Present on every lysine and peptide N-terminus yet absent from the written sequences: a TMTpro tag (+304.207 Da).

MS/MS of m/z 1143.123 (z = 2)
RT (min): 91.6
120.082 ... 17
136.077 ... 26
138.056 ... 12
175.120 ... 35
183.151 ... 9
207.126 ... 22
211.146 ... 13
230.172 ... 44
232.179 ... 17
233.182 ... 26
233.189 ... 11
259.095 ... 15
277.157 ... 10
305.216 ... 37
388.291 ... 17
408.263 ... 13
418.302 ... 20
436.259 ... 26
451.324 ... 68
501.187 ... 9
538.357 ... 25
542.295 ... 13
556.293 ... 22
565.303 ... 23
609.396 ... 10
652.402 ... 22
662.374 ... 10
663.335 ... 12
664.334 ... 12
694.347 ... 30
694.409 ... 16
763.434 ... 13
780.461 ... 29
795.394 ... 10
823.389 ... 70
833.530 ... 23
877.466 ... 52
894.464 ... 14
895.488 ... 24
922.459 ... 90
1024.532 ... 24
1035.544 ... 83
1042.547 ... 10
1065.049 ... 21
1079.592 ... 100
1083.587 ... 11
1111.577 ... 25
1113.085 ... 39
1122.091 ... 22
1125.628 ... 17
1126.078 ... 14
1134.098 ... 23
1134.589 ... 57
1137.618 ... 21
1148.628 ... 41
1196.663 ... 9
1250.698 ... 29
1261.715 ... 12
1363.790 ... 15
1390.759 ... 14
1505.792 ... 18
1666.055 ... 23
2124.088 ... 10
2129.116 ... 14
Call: MEEEVLLLEDQNSK - 0.99
Modified residues: only the fixed ones
Bond coverage: 13 of 13
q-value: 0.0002
Source protein: Myosin-10 (Myh10, Q61879)
Protein's organism: Mus musculus
Measured neutral mass: 2284.231 Da
Ion assignments: 259.095 = internal EE; 305.216 = whole tag; 408.263 = a1; 436.259 = b1; 451.324 = y1; 538.357 = y2; 565.303 = b2; 652.402 = y3; 694.347 = b3; 763.434 = y4-NH3; 780.461 = y4; 795.394 = a4; 823.389 = b4; 894.464 = a5; 895.488 = y5; 922.459 = b5; 1024.532 = y6; 1035.544 = b6; 1137.618 = y7; 1148.628 = b7; 1250.698 = y8; 1261.715 = b8; 1363.790 = y9; 1390.759 = b9; 1505.792 = b10

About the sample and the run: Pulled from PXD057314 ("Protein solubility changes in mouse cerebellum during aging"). Species: Mus musculus. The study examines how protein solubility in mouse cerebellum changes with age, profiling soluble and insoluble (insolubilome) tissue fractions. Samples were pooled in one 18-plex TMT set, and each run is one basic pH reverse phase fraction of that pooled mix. Experimental condition: run type: fraction series; material: cerebellum; fraction: 42. Digested with trypsin. The peptide ions were fragmented by HCD; the mass spectrometer was Orbitrap Exploris 480.